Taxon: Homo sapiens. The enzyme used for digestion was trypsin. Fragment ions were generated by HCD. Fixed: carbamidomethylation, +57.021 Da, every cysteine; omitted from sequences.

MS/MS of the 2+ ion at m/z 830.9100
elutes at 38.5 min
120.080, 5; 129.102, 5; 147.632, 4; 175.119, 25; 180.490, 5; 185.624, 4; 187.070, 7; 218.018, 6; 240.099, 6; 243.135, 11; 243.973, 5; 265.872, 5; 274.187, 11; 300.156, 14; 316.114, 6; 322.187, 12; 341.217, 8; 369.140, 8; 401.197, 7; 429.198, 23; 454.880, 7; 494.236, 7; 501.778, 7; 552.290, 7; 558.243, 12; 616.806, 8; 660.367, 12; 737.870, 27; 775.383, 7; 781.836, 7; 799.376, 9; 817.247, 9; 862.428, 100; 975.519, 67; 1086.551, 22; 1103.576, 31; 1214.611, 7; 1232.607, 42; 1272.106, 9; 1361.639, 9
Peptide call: ADLEEQLSDEEKVR
Estimated probability: 90%
Modifications: none | Calculated mass: 1659.7952 Da | Mass error: +6.2 ppm | Intensity explained: 77% | Bond coverage: 10 of 13 | Taxon: Homo sapiens
Assignments: 175.119 -> y1 | 187.070 -> b2 | 243.135 -> int(LE) | 274.187 -> y2 | 300.156 -> b3 | 429.198 -> b4 | 552.290 -> y9 2+ | 558.243 -> b5 | 616.806 -> y10 2+ | 660.367 -> y5 | 737.870 -> y12 2+ | 775.383 -> y6 | 799.376 -> b7 | 862.428 -> y7 | 975.519 -> y8 | 1086.551 -> y9-NH3 | 1103.576 -> y9 | 1214.611 -> y10-H2O | 1232.607 -> y10 | 1361.639 -> y11